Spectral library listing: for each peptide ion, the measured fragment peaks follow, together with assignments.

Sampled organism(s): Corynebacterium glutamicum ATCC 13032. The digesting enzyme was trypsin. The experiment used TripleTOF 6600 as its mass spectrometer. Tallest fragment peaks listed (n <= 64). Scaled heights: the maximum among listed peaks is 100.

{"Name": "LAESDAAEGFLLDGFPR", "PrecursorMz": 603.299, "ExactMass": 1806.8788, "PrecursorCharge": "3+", "productMz": [102.055, 112.086, 115.087, 120.081, 129.107, 140.083, 157.134, 158.094, 159.089, 175.122, 177.102, 183.116, 185.128, 187.073, 199.181, 201.091, 205.096, 212.142, 217.129, 229.120, 233.159, 255.147, 258.110, 272.174, 274.104, 286.139, 314.134, 332.107, 357.169, 385.141, 387.190, 402.203, 403.144, 405.218, 416.206, 429.198, 430.225, 433.199, 456.173, 474.187, 476.261, 496.205, 498.215, 500.233, 513.229, 516.234, 527.216, 542.250, 545.217, 569.261, 573.285, 574.258, 580.292, 587.267, 591.288, 613.296, 640.288, 658.303, 687.365, 704.371, 713.331, 817.458, 844.360, 1021.555], "rel": [7, 5, 5, 63, 3, 5, 8, 7, 7, 16, 8, 4, 8, 8, 4, 9, 5, 6, 4, 4, 4, 51, 8, 19, 14, 6, 6, 5, 4, 9, 5, 4, 4, 4, 3, 3, 3, 4, 6, 5, 100, 3, 4, 4, 5, 6, 4, 5, 5, 4, 3, 8, 3, 8, 55, 4, 4, 4, 4, 39, 5, 18, 6, 8], "ion": ["imm(E)", "imm(R-NH3)", "", "imm(F)", "", "", "a2", "y1-NH3", "", "y1", "internal GF-CO", "", "b2", "internal DA", "", "", "internal GF", "", "", "internal LD", "", "y2-NH3", "internal DAA", "y2", "internal SDA", "internal LDG", "", "internal ESD", "", "", "", "", "internal AESD", "", "", "", "", "", "", "", "y4", "", "b5-H2O", "", "", "b5", "", "", "", "b6-H2O", "y5-H2O", "y5-NH3", "", "b6", "y5", "", "b7-H2O", "b7", "", "y6", "", "y7", "b9", "y9"]}
Match confidence: confident, 99%